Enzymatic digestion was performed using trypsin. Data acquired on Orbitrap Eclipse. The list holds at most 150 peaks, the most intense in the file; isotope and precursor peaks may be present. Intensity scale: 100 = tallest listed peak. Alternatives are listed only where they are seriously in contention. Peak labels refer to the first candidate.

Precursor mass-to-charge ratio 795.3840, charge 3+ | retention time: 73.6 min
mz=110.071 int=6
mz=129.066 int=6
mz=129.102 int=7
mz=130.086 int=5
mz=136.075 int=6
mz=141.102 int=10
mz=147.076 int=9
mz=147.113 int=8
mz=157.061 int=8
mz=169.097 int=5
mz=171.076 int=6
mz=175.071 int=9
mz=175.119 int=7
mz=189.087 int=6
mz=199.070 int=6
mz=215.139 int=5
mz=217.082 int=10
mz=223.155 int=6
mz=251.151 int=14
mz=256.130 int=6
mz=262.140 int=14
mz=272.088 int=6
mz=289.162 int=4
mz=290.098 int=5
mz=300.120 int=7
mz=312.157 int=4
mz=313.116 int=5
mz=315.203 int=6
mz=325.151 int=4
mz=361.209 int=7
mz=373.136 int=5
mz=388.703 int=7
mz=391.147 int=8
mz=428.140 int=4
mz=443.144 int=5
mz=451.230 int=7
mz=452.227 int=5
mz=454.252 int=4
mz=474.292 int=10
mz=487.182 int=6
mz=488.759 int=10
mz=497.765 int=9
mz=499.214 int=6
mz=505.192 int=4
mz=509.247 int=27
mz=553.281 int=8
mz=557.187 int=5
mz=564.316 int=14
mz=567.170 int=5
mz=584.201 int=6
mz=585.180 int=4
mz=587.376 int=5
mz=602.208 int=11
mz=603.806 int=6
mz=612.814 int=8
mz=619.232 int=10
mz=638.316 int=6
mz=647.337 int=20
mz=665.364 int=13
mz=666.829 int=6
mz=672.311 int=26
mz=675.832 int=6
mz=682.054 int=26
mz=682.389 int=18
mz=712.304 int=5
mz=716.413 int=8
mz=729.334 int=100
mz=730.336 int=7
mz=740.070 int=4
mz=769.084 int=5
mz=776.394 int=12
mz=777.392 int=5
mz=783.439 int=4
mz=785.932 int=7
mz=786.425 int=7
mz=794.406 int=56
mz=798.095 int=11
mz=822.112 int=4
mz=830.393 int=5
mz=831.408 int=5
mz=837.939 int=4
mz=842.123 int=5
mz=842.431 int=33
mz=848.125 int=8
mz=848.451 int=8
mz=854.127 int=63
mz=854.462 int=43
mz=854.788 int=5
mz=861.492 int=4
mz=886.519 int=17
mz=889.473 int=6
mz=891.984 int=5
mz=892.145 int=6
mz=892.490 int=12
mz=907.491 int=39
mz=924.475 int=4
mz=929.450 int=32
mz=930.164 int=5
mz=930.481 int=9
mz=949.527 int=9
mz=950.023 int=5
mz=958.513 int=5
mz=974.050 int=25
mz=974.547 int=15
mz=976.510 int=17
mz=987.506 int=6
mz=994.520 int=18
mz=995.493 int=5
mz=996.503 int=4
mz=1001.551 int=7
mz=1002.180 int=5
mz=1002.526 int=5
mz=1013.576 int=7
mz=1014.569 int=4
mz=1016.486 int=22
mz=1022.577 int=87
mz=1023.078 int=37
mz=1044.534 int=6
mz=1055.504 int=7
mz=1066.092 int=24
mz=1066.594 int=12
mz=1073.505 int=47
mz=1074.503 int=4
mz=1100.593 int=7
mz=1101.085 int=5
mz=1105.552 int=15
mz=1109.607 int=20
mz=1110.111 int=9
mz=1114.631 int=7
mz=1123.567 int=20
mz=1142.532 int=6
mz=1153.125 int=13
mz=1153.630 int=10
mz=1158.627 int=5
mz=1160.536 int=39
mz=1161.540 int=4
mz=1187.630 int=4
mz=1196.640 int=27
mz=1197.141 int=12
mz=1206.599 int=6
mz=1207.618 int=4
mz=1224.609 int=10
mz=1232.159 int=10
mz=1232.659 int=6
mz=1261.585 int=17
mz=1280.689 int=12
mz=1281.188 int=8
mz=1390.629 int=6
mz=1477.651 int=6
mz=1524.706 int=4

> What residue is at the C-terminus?
It is arginine (R).

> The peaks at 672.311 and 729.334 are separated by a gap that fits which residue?
The distance between the peaks is 57.023, which fits the residue mass of glycine (G), 57.021.

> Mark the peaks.
175.119 y1; 289.162 y2; 452.227 y3; 509.247 y4; 672.311 y5; 729.334 y6; 929.450 y8; 1016.486 y9; 1073.505 y10; 1160.536 y11; 1261.585 y12; 1390.629 y13; 1477.651 y14; 251.151 b2; 451.230 b4; 564.316 b5; 665.364 b6; 907.491 b8; 454.252 b8 2+; 994.520 b9; 497.765 b9 2+; 1123.567 b10; 1224.609 b11; 612.814 b11 2+; 712.304 y6-NH3; 1142.532 y11-H2O; 776.394 b7-H2O; 388.703 b7-H2O 2+; 889.473 b8-H2O; 976.510 b9-H2O; 488.759 b9-H2O 2+; 1105.552 b10-H2O; 553.281 b10-H2O 2+; 1206.599 b11-H2O; 603.806 b11-H2O 2+; 675.832 b13-H2O 2+; 223.155 a2; 147.076 int. SS-CO; 157.061 int. SS-H2O; 171.076 int. TS-H2O; 175.071 int. SS; 189.087 int. TS; 199.070 int. SE-H2O; 215.139 int. LT; 217.082 int. SE; 110.071 imm(H); 136.075 imm(Y); 730.336 y6 M+1; 777.392 b7-H2O M+1; 1074.503 y10 M+1; 1161.540 y11 M+1

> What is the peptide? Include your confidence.
#1 HLAELTELSETSGSSLGYGYNR (high)

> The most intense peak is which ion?
Peak m/z 729.334 -> y6: the last 6 residues (GYGYNR), charge 1+.

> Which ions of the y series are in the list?
y1, y2, y3, y4, y5, y6, y8, y9, y10, y11, y12, y13 and y14.

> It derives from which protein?
K(+) efflux antiporter 2 (KIW84_045189, A0A9D4XHX9, Pisum sativum), residues 1133 to 1154.

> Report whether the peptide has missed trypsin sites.
Missed sites: 0.